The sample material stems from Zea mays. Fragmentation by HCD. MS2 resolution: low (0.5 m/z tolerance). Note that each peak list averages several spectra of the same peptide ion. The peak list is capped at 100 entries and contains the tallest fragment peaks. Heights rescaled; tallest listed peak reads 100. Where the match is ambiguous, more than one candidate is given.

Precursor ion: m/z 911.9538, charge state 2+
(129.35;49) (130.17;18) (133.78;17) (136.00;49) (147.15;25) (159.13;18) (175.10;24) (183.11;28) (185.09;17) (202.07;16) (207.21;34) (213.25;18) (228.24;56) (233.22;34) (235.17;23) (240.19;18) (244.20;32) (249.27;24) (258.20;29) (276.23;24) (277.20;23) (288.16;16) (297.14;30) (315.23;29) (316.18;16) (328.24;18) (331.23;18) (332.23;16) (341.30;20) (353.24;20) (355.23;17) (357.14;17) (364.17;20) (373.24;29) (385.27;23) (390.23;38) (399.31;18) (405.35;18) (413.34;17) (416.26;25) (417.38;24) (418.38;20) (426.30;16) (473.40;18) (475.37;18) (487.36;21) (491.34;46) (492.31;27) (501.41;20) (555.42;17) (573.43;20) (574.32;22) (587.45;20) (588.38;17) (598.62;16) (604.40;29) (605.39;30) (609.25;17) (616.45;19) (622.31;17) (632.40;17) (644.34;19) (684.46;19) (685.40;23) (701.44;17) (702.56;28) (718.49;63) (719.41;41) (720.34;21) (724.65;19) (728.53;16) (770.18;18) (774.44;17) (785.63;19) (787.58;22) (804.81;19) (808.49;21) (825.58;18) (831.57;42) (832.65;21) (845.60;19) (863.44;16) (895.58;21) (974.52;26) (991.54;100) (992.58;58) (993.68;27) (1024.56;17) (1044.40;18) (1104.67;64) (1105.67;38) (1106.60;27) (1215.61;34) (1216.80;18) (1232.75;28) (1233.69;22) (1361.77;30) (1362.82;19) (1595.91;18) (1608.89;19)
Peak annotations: [(147.15, "y1"), (228.24, "b2"), (258.20, "y2-H2O"), (276.23, "y2"), (315.23, "b3"), (373.24, "y3-NH3"), (390.23, "y3"), (491.34, "y4"), (573.43, "b5-H2O"), (574.32, "b5-NH3"), (604.40, "y5"), (701.44, "b6-H2O or y6-NH3"), (718.49, "y6"), (831.57, "y7"), (832.65, "y7 M+1"), (974.52, "b8-H2O or y8-NH3"), (991.54, "y8"), (1104.67, "y9"), (1232.75, "y10"), (1233.69, "y10 M+1"), (1361.77, "y11"), (1362.82, "y11 M+1"), (1595.91, "y13")]
Proposed sequence: INSFEQLC(cam)INLTNEK
Chance of being right: 0.99
Competing matches: n/a
Formula: C78H127N21O27S
Calculated mass: 1821.8931 Da
Share of listed intensity explained: 32%
Backbone bonds with an ion: 13 of 14